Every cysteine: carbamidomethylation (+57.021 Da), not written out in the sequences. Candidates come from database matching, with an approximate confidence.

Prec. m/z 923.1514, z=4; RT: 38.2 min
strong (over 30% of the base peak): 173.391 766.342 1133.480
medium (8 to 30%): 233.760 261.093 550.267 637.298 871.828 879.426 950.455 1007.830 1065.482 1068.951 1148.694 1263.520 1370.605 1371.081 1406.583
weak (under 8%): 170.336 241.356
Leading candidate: ELGDVGVDHIDHGEASDGFADEMEVDAIESPYDR, good, 90%
Modifications: none; Chemical formula: C155H229N41O62S; Calculated mass: 3688.5747 Da; Precursor mass error: +0.5 ppm; Matched intensity: 47%; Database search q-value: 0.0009; Protein match: Transcription termination/antitermination protein NusG (nusG, A0A0D8FWQ0); Residues: 45-78; Measured neutral mass: 3688.576 Da; Cleavage: one end was not made by the enzyme; Residues the ladder does not order: E1-D21, M23-E24, P31-R34
Fragment ions: 550.267 y4; 637.298 y5; 766.342 y6; 879.426 y7; 950.455 y8; 1065.482 y9; 1068.951 b21++; 1133.480 b22++; 1263.520 b24++

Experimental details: The sample originates from Ferrimicrobium acidiphilum DSM 19497. The protein sample was treated with trypsin for digestion. Instrument and fragmentation method: Orbitrap Fusion, HCD.